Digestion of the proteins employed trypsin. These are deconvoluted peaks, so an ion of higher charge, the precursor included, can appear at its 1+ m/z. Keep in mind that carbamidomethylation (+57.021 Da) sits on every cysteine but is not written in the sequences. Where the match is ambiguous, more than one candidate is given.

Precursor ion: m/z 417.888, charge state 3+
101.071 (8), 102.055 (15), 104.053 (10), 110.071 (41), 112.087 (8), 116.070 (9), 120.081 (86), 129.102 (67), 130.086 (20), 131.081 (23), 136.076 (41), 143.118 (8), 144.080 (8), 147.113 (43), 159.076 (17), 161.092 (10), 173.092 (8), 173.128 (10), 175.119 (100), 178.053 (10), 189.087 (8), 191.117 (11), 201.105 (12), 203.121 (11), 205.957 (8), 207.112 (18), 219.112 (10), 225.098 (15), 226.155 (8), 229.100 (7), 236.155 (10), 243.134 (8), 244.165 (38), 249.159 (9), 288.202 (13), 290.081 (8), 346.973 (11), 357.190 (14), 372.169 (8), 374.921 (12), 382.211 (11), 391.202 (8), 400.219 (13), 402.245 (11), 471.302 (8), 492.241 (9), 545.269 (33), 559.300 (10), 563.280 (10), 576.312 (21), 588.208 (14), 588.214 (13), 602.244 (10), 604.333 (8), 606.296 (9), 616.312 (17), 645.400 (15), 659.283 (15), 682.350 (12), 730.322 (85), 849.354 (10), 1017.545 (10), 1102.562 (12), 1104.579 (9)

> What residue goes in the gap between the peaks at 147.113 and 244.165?
Observed difference: 97.052. Matching residue: proline (P). Residue mass: 97.053.

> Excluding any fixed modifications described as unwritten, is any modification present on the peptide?
No, none to report.

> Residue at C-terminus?
Lysine (K)

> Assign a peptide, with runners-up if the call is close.
#1 FSHVVAEHTPK [high]

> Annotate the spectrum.
120.081 [imm F], 129.102 [y1-H2O+], 147.113 [y1+], 110.071 [imm H], 244.165 [y2+], 130.086 [y1-NH3+], 207.112 [a2+], 102.055 [imm E], 682.350 [y6+], 382.211 [y7-H2O++], 1017.545 [y9+], 1104.579 [y10+], 372.169 [b3+], 226.155 [y2-H2O+]

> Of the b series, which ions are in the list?
b3.

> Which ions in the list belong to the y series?
y1, y2, y6, y9 and y10.

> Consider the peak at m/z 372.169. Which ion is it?
m/z 372.169 is identified as b3+, representing the first 3 residues (FSH), charge 1+.